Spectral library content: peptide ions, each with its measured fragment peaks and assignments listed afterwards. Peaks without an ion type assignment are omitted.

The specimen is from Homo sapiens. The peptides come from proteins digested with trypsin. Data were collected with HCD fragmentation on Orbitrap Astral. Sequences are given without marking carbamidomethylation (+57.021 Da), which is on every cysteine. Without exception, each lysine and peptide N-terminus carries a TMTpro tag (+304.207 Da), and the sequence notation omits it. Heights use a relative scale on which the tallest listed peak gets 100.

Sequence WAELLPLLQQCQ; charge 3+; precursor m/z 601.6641
147.076  15 y1, 290.085  8 y2-NH3
307.106  11 y2, 370.208  12 int LQQ
417.153  16 y3-H2O, 418.141  6 y3-NH3
435.163  9 y3, 452.286  5 int PLLQ
491.296  19 b1, 562.331  15 b2
580.345  7 int PLLQQ, 663.389  6 a3
691.378  100 b3, 776.461  7 a4
804.459  48 b4, 886.450  14 y7
917.545  22 b5, 1127.679  5 b7
1240.762  5 b8
Probability correct: 99%

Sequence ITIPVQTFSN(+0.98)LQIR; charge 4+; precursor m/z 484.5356
120.081  93 imm(F), 158.092  7 y1-NH3
169.133  63 int PV-CO, 175.119  23 y1
197.128  30 int PV, 214.154  7 int LQ-CO
221.128  6 int TF-CO, 242.150  12 int LQ
249.123  6 int TF, 271.176  13 y2-NH3
288.202  22 y2, 305.213  10 whole tag
325.186  46 int PVQ, 390.304  22 a1
398.248  7 y3-H2O, 399.232  15 y3-NH3
416.260  41 y3, 418.298  56 b1
426.232  19 int PVQT, 501.335  41 b2-H2O
519.348  88 b2, 529.343  33 y4
545.290  16 y9-H2O(2+), 554.292  20 y9(2+)
604.433  12 a3, 614.416  18 b3-H2O
632.432  90 b3, 643.344  10 y11-H2O(2+)
644.372  15 y5, 652.353  57 y11(2+)
731.402  100 y6, 828.547  8 b5
878.468  14 y7, 956.600  20 b6
979.521  29 y8, 1107.571  20 y9
Probability correct: 99%

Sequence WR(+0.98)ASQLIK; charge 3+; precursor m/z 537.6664
305.214  15 whole tag, 324.691  11 b2(2+)
360.218  3 b3(2+), 395.215  11 b4-NH3(2+)
403.726  7 b4(2+), 451.319  100 y1
491.291  28 b1, 515.785  5 b6-NH3(2+)
564.403  57 y2, 631.351  18 b2-NH3
648.376  11 b2, 677.491  13 y3
702.392  29 b3-NH3, 719.419  13 b3
788.432  5 b4-H2O, 806.444  6 b4
892.581  7 y5, 916.491  6 b5-H2O
917.479  4 b5-NH3, 934.506  4 b5
Probability correct: 90%

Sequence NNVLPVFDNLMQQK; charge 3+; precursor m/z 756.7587
120.080  15 imm(F), 169.133  17 int PV-CO
197.129  16 int PV, 228.133  3 int NL
230.077  3 int DN, 260.107  4 int MQ
263.104  3 int FD, 305.212  10 whole tag
343.160  3 int DNL, 377.144  11 int FDN
419.257  4 b1, 451.319  68 y1
459.221  20 int PVFD, 490.228  5 int FDNL
533.301  40 b2, 561.364  9 y2-H2O
562.352  10 y2-NH3, 573.266  13 int PVFDN
579.376  33 y2, 604.373  12 a3
632.367  68 b3, 686.345  13 int PVFDNL
690.411  14 y3-NH3, 707.437  18 y3
745.451  100 b4, 838.477  19 y4
941.573  12 b6, 1088.637  3 b7
Probability correct: 99%

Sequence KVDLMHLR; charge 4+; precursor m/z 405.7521
110.071  77 imm(H), 112.087  21 imm(R-NH3)
175.118  79 y1, 213.139  16 y3(2+)
288.201  32 y2, 305.213  8 whole tag
369.261  73 b1(2+), 418.799  27 b2(2+)
425.261  97 y3, 476.307  100 b3(2+)
497.216  15 int DLMH, 532.850  98 b4(2+)
556.297  21 y4, 669.391  33 y5
784.419  19 y6, 883.490  18 y7
Probability correct: 99%